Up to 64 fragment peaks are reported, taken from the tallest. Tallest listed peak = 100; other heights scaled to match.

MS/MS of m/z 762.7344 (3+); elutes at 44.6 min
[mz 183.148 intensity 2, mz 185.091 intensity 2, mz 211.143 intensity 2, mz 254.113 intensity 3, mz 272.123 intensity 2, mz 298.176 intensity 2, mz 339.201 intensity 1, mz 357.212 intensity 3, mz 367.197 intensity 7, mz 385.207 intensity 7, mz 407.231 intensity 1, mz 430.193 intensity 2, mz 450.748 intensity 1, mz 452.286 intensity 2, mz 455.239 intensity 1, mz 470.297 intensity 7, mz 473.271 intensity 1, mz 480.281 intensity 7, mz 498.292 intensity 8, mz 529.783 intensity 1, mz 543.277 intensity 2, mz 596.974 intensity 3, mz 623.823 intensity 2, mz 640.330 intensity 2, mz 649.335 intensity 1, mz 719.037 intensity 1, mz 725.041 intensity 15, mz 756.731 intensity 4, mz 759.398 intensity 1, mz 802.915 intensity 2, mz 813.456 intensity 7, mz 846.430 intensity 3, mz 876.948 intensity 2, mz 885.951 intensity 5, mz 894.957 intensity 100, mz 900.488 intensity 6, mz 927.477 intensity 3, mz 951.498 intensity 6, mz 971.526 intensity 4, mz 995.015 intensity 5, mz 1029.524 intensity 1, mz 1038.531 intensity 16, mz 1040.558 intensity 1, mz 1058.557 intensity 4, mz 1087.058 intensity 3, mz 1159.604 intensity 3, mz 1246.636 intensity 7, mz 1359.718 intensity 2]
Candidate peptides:
  LPSSIPSSSAISTSASPSRPAASK 0.99
Modifications: none | Elemental formula: C96H164N28O36 | Monoisotopic mass: 2285.1863 Da | Matched intensity: 95% | Bonds covered: 16 of 23 | Species: Rhodotorula toruloides | Neutral mass: 2285.181 Da | Order not shown by the fragments: S9-A10, P17-R19, P20-K24
Fragment matches: {"y5": 473.271, "y8": 813.456, "y8^2": 407.231, "y9": 900.488, "y9^2": 450.748, "y10": 971.526, "y11": 1058.557, "y11^2": 529.783, "y12": 1159.604, "y13": 1246.636, "y13^2": 623.823, "y14": 1359.718, "y16^2": 759.398, "y17^2": 802.915, "y18^2": 846.430, "y19^2": 894.957, "y20^2": 951.498, "y21^2": 995.015, "y22^2": 1038.531, "y23^2": 1087.058, "y23^3": 725.041, "b2": 211.143, "b3": 298.176, "b4": 385.207, "b5": 498.292, "b10": 927.477, "b11": 1040.558, "y19-H2O^2": 885.951, "y22-H2O^2": 1029.524, "b4-H2O": 367.197, "b5-H2O": 480.281, "a2": 183.148, "a4": 357.212, "a5": 470.297, "p-H2O^3": 756.731, "internal PS": 185.091, "internal PSS-H2O": 254.113, "internal PSS": 272.123, "internal PSSSA": 430.193, "internal PSSSAI": 543.277}

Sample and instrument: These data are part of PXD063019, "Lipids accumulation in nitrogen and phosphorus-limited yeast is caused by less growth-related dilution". The study covers Yarrowia lipolytica and Rhodotorula toruloides. Recorded for this sample: strain: IFO0880; material: cells; method: label-free data-dependent acquisition, Orbitrap Fusion Lumos. Protein digestion was performed with trypsin. Fragmentation = HCD.